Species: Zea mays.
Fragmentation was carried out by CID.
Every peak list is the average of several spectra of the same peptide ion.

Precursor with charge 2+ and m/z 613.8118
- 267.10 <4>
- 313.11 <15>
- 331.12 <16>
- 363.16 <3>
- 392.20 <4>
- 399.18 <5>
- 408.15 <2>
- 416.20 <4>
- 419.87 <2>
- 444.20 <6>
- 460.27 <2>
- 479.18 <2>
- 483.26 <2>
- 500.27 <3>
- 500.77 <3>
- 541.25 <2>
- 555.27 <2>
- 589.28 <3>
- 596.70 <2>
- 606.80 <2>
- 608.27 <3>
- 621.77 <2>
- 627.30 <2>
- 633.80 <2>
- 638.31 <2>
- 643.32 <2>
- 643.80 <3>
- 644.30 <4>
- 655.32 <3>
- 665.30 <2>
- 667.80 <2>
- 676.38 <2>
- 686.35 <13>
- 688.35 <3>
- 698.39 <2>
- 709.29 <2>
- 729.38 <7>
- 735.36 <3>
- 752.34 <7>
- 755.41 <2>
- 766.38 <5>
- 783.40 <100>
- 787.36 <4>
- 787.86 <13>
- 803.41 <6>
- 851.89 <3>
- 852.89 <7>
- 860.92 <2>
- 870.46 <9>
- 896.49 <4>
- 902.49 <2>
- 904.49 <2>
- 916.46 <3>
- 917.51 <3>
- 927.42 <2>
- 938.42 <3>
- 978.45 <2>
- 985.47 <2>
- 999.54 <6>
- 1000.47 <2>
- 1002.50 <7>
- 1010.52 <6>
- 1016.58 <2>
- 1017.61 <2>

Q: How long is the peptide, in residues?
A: Peptide length = 10 residues.

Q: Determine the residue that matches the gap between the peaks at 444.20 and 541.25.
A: That is a gap of 97.05, so it matches proline (P) (residue mass 97.05).

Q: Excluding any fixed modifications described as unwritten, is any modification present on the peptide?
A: No.

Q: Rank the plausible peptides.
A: DTNIPPEVWR, confident, 99%

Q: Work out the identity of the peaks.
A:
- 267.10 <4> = ?
- 313.11 <15> = b3-H2O
- 331.12 <16> = b3
- 363.16 <3> = ?
- 392.20 <4> = y6 2+
- 399.18 <5> = ?
- 408.15 <2> = ?
- 416.20 <4> = a4
- 419.87 <2> = ?
- 444.20 <6> = b4
- 460.27 <2> = y3
- 479.18 <2> = ?
- 483.26 <2> = ?
- 500.27 <3> = ?
- 500.77 <3> = ?
- 541.25 <2> = b5
- 555.27 <2> = ?
- 589.28 <3> = ?
- 596.70 <2> = ?
- 606.80 <2> = ?
- 608.27 <3> = ?
- 621.77 <2> = ?
- 627.30 <2> = ?
- 633.80 <2> = ?
- 638.31 <2> = b6
- 643.32 <2> = ?
- 643.80 <3> = ?
- 644.30 <4> = ?
- 655.32 <3> = ?
- 665.30 <2> = ?
- 667.80 <2> = ?
- 676.38 <2> = ?
- 686.35 <13> = y5
- 688.35 <3> = ?
- 698.39 <2> = ?
- 709.29 <2> = ?
- 729.38 <7> = ?
- 735.36 <3> = ?
- 752.34 <7> = ?
- 755.41 <2> = ?
- 766.38 <5> = y6-NH3
- 783.40 <100> = y6
- 787.36 <4> = ?
- 787.86 <13> = ?
- 803.41 <6> = ?
- 851.89 <3> = ?
- 852.89 <7> = ?
- 860.92 <2> = ?
- 870.46 <9> = ?
- 896.49 <4> = y7
- 902.49 <2> = ?
- 904.49 <2> = ?
- 916.46 <3> = ?
- 917.51 <3> = ?
- 927.42 <2> = ?
- 938.42 <3> = ?
- 978.45 <2> = ?
- 985.47 <2> = ?
- 999.54 <6> = ?
- 1000.47 <2> = ?
- 1002.50 <7> = ?
- 1010.52 <6> = y8
- 1016.58 <2> = ?
- 1017.61 <2> = ?

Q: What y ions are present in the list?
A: y3, y5, y6, y7 and y8.

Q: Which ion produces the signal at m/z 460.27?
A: The annotation at m/z 460.27 is y3, which stands for the last 3 residues (VWR), charge 1+.

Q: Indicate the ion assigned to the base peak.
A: m/z: 783.40 | Ion: y6 | Description: the last 6 residues (PPEVWR), charge 1+

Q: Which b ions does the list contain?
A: b3, b4, b5 and b6.